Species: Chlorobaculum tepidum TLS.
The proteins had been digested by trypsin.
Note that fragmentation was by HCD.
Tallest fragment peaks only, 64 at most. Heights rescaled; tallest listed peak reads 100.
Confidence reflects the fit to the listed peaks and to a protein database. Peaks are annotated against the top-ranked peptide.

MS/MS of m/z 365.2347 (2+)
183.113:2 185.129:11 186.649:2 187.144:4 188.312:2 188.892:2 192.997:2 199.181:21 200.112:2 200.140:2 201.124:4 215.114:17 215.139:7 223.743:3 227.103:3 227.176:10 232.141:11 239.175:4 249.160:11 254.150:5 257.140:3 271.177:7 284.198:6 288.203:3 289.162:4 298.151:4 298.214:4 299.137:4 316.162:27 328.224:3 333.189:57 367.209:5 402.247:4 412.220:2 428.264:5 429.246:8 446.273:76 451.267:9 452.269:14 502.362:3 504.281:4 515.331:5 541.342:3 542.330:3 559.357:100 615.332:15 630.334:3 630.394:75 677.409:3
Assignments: 232.141: y2, 333.189: y3, 446.273: y4, 559.357: y5, 630.394: y6, 284.198: b3, 215.114: y2-NH3, 316.162: y3-NH3, 428.264: y4-H2O, 429.246: y4-NH3, 541.342: y5-H2O, 542.330: y5-NH3, 271.177: y5-H2O^2+, 185.129: AL internal, 187.144: LT-CO internal, 199.181: LL-CO internal, 215.139: LT internal, 227.176: LL internal, 298.214: ALL internal, 328.224: LLT internal
Top candidate: VALLTGR
ID confidence: 99%
Modifications: none | Error: +0.5 ppm | Share of listed intensity explained: 78% | Backbone bonds with an ion: 5 of 6 | Protein match: ATP-dependent DNA helicase RecG (recG, Q8KC51)